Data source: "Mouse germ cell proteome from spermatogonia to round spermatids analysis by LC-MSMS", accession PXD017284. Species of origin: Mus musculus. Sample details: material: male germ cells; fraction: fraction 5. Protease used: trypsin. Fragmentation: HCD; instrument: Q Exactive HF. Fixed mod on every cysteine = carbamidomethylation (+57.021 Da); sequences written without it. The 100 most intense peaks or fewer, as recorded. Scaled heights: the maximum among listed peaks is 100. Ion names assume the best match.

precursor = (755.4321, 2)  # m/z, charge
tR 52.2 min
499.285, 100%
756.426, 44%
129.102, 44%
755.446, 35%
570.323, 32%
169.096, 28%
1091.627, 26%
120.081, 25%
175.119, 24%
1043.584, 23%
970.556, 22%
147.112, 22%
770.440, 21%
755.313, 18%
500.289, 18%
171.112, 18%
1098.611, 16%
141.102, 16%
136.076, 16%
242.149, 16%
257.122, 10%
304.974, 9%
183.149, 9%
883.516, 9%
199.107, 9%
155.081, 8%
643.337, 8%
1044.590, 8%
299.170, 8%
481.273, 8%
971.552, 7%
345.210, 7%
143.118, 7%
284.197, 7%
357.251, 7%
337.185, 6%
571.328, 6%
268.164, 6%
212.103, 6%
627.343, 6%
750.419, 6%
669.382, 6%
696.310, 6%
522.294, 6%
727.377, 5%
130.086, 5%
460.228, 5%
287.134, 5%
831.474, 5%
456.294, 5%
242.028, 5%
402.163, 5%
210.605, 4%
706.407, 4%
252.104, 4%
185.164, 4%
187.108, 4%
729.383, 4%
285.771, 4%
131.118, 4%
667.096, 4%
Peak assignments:
- 147.112: y1 +K
- 345.210: y3 +PT
- 499.285: y5 +PG
- 570.323: y6 +A
- 669.382: y7 +V
- 770.440: y8 +T
- 883.516: y9 +L
- 970.556: y10 +S
- 1098.611: y11 +Q
- 171.112: b2 +LG
- 284.197: b3 +L
- 627.343: b6 +QQS
- 129.102: y1-H2O
- 130.086: y1-NH3
- 481.273: y5-H2O
- 522.294: b5-H2O
- 143.118: a2
- 141.102: int AP-CO
- 155.081: int PG
- 169.096: int AP
- 199.107: int PT
- 242.149: int LQ
- 257.122: int QQ
- 268.164: int VAP
- 299.170: int GLQ
- 500.289: y5 M+1
- 571.328: y6 M+1
- 971.552: y10 M+1
Proposed sequence: LGLQQSLTVAPGPTK
Confidence: very high, 99%
PTMs: none | Monoisotopic mass: 1508.8562 Da | Matched intensity: 57% | Cleavages seen: 11 of 14 | Source protein: Kinesin-like protein KIF24 (Kif24, Q6NWW5) | Taxon: Mus musculus | Observed mass: 1508.850 Da | Order not shown by the fragments: L1-G2, P11-G12, P13-T14